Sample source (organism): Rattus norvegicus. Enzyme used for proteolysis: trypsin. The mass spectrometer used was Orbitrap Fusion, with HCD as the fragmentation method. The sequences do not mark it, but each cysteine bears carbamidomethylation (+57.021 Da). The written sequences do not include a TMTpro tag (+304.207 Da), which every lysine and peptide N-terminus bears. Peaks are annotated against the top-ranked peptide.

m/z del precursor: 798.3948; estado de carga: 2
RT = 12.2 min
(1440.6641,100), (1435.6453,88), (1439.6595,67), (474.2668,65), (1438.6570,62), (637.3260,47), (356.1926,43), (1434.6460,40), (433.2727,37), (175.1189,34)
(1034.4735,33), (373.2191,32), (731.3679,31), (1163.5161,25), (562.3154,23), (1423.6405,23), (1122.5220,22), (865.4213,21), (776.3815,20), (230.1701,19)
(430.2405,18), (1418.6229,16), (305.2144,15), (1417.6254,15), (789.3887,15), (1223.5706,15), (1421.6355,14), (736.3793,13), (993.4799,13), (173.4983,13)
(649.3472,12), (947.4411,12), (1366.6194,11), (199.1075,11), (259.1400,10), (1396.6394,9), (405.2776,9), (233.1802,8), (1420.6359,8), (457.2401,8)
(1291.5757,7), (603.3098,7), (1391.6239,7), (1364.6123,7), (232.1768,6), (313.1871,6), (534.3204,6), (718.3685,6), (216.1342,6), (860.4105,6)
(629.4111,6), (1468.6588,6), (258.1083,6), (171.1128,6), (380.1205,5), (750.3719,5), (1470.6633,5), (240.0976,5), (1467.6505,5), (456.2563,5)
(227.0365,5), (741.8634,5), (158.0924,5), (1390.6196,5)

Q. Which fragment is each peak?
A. y1-NH3 at 158.0924, int TP-CO at 171.1128, y1 at 175.1189, int TP at 199.1075, int EQ-H2O at 240.0976, int EQ at 258.1083, y2-NH3 at 259.1400, whole tag at 305.2144, y3-NH3 at 356.1926, y3 at 373.2191, a1 at 405.2776, b1 at 433.2727, y4-H2O at 456.2563, y4-NH3 at 457.2401, y4 at 474.2668, a2 at 534.3204, b2 at 562.3154, y5 at 603.3098, b3 at 649.3472, b4-H2O at 718.3685, y6 at 731.3679, b4 at 736.3793, precursor-H2O^2+ at 789.3887, y7 at 860.4105, b5 at 865.4213, y8 at 947.4411, b6 at 993.4799, y9 at 1034.4735, b7 at 1122.5220, y10 at 1163.5161, b8 at 1223.5706

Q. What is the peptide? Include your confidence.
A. QESSEQETPTR (prob. 99%)

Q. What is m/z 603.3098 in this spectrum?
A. That's y5 at m/z 603.3098, in other words the last 5 residues (ETPTR), charge 1+.

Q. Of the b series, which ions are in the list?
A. b1, b2, b3, b4, b5, b6, b7 and b8.

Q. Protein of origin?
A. Spectrin, beta, non-erythrocytic 4 (Sptbn4, A0A0G2K677), residues 2347 to 2357; it is shared, with other genes numbering 1.